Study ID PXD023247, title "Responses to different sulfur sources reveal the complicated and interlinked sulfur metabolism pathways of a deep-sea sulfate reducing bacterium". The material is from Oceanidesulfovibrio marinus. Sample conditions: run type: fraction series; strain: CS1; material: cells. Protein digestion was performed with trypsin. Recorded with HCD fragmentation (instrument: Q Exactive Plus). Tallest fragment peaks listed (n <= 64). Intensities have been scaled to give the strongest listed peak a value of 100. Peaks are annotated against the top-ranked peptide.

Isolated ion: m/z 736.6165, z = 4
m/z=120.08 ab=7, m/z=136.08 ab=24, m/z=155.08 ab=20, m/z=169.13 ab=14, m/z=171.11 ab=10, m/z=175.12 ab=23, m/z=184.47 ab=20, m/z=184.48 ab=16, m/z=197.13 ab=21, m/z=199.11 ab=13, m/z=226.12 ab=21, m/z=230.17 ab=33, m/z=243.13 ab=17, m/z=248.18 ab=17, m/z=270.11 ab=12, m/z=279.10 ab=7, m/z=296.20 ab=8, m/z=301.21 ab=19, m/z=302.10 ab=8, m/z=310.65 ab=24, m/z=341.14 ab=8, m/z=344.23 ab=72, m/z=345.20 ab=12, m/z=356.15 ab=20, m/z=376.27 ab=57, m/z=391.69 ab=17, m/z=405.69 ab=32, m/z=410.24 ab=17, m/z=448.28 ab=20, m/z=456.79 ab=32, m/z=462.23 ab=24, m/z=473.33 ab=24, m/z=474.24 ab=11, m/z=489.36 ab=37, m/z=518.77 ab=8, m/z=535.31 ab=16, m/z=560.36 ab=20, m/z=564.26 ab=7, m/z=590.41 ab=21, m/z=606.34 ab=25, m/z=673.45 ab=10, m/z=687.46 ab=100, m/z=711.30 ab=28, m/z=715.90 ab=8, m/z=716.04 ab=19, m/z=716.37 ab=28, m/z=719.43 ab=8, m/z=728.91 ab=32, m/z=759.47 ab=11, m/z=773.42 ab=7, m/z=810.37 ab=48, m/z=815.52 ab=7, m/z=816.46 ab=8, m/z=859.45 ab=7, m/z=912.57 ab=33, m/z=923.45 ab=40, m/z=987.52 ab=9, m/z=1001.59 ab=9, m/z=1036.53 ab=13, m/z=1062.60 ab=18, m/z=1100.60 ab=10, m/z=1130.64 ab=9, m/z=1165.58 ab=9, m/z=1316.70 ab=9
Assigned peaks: 376.27 y1 +K(tmt), 489.36 y2 +L, 590.41 y3 +T, 687.46 y4 +P, 344.23 y4 2+, 815.52 y6 +GA, 912.57 y7 +P, 456.79 y7 2+, 564.26 b3 +(tmt)-SSC(cam), 711.30 b4 +M(ox), 810.37 b5 +V, 923.45 b6 +I, 1036.53 b7 +L, 1165.58 b8 +E, 448.28 y7-NH3 2+, 859.45 b6-CH4SO, 155.08 internal PG, 171.11 internal PT-CO, 199.11 internal PT, 226.12 internal PGA, 243.13 internal LE, 270.11 internal DPG, 279.10 internal YD, 302.10 internal EGD, 341.14 internal DPGA, 136.08 immonium Y, 230.17 tag ion
Best match: (tmt)-SSC(cam)M(ox)VILEEGDEGTYDPGAPTLK(tmt)
How sure: 99%
Modifications: a TMT 6/10/11-plex tag on the N-terminus, carbamidomethylation on C3, oxidation on M4 and a TMT 6/10/11-plex tag on K23 | Mass error: +2.5 ppm | Share of listed intensity explained: 54% | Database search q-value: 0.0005 | Precursor neutral mass: 2942.437 Da